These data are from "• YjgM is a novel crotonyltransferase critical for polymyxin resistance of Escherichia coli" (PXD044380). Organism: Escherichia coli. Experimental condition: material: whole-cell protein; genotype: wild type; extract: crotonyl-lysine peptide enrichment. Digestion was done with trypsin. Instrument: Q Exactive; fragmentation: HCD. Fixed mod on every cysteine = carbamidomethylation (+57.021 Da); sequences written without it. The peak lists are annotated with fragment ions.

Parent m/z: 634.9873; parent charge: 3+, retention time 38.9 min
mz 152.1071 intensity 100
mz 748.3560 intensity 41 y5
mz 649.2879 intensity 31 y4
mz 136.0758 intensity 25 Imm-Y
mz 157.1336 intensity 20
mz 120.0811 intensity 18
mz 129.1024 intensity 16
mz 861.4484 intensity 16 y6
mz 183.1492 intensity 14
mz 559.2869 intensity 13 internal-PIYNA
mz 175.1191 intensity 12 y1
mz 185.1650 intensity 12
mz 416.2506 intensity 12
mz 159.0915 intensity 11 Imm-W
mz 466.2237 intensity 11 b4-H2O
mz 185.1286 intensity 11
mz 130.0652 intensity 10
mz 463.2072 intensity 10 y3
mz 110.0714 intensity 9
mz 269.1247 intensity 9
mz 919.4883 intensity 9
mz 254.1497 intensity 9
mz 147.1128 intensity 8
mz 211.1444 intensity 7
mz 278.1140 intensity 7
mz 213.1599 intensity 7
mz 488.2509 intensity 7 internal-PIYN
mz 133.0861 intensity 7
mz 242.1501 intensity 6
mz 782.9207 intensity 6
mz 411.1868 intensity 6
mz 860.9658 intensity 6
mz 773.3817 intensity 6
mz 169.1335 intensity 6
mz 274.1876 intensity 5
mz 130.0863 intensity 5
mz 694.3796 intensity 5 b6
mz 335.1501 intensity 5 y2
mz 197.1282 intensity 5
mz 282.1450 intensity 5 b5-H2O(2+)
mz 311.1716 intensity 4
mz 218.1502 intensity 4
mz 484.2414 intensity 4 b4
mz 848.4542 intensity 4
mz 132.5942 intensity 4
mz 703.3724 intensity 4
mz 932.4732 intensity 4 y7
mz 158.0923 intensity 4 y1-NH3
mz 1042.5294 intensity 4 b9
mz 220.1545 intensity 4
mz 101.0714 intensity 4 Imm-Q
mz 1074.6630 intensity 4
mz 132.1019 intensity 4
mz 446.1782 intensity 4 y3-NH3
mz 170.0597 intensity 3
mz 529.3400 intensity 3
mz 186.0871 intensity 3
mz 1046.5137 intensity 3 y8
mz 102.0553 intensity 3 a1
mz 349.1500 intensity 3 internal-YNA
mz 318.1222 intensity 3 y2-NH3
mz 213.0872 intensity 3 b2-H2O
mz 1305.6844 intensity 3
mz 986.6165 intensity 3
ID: ETGK(+68.03)PIYNAIVWQCR (prob. 99%)
Chemical formula: C86H131N23O24S
Precursor error: -3.0 ppm
Explained intensity: 38%
Bond coverage: 10 of 14
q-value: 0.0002
Protein match: Glycerol kinase (glpK, P0A6F4)
Order not shown by the fragments: E1-K4, P5-I6